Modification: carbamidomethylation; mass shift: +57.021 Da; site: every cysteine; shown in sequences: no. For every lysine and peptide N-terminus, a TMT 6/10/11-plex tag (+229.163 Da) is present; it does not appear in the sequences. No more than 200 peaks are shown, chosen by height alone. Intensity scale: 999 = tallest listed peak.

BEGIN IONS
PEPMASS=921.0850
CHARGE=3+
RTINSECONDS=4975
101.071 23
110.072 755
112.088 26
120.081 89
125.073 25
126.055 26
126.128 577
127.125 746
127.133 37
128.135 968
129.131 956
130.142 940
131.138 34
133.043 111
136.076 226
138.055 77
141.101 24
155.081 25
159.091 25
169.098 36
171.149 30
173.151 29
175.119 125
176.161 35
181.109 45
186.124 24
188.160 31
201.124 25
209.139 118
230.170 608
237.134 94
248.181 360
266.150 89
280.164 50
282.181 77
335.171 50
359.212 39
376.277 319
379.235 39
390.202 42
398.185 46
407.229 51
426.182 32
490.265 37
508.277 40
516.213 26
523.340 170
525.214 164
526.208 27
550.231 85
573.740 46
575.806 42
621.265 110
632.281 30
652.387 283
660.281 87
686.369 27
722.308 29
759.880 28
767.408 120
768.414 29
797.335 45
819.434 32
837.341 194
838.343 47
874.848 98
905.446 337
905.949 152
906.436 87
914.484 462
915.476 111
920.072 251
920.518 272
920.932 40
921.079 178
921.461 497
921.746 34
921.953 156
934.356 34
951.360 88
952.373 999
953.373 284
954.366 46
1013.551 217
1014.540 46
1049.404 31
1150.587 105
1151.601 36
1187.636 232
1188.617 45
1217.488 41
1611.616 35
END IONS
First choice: CCATDDPPACYAHVFDEFK
Assignment confidence: 99%
PTMs: only the fixed ones | Monoisotopic mass: 2760.2388 Da | Precursor error: -2.0 ppm | Bonds covered: 15 of 18 | From protein: Albumin (ALB, P49064) | Protein positions: 384-402 | Taxon: Felis catus
Labelled peaks:
376.28: y1
523.34: y2
652.39: y3
767.41: y4
914.48: y5
1013.55: y6
1150.59: y7
575.81: y7^2
905.45: y13^2
390.20: b1
550.23: b2
621.27: b3
722.31: b4
837.34: b5
952.37: b6
1049.40: b7
1217.49: b9
1611.62: b12
874.85: b13^2
934.36: b6-18
921.08: parent^3
141.10: internal-PA-28
169.10: internal-PA
209.14: internal-HV-28
237.13: internal-HV
266.15: internal-PPA
426.18: internal-PPAC
660.28: internal-PPACYA
110.07: immonium H
120.08: immonium F
133.04: immonium C(cam)
136.08: immonium Y
230.17: intact tag
126.13: reporter
127.13: reporter
127.13: reporter
128.14: reporter
129.13: reporter
130.14: reporter
131.14: reporter
768.41: y4+i
838.34: b5+i
905.95: y13^2+i
953.37: b6+i

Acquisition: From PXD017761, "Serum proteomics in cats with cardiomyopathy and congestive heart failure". The analysed material came from Felis catus. The study looks for serum protein biomarkers of feline primary cardiomyopathy with congestive heart failure. Serum from cats with cardiomyopathy and congestive heart failure, cats with asymptomatic cardiomyopathy and healthy cats was compared by TMT-based quantitative proteomics. Each run is a TMT sixplex pool of five samples plus a pooled internal standard. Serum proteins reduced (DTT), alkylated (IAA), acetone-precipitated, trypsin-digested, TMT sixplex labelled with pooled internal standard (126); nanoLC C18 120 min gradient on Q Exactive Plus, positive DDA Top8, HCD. The sample: material: serum. Cleaved with trypsin.